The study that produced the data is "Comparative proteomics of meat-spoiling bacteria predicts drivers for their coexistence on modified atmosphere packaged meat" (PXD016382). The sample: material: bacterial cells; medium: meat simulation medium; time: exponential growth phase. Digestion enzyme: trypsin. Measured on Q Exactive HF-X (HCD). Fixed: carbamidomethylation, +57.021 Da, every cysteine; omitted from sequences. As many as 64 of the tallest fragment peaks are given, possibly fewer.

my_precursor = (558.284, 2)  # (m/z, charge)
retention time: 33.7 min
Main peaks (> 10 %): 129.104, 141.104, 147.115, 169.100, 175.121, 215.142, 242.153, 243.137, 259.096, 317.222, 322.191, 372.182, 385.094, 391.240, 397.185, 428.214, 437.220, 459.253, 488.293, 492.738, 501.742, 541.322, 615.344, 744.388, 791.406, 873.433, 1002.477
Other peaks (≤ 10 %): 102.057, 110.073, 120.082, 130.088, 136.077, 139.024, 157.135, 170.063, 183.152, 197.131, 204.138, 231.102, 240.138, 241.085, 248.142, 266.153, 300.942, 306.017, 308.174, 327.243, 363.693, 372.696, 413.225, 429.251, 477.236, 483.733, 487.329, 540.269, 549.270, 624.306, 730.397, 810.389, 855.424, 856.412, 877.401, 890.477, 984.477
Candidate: IEEEGVHFR
Assignment confidence: 99%
Competing matches: none
Mods: none | Chemical formula: C49H74N14O16 | Share of listed intensity explained: 59% | Cleavages seen: 7 of 8 | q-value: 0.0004 | Neutral mass: 1114.553 Da
Fragment annotation: {"immonium E": 102.057, "immonium H": 110.073, "immonium F": 120.082, "y1": 175.121, "a2": 215.142, "internal EE-CO": 231.102, "internal EE-H2O": 241.085, "b2": 243.137, "internal EE": 259.096, "y5(2+)": 308.174, "y2": 322.191, "y6-H2O(2+)": 363.693, "b3": 372.182, "y6(2+)": 372.696, "y7-H2O(2+)": 428.214, "y7(2+)": 437.220, "y3": 459.253, "y8-H2O(2+)": 492.738, "y8(2+)": 501.742, "y5": 615.344, "y6": 744.388, "y7-H2O": 855.424, "y7-NH3": 856.412, "y7": 873.433, "y8": 1002.477}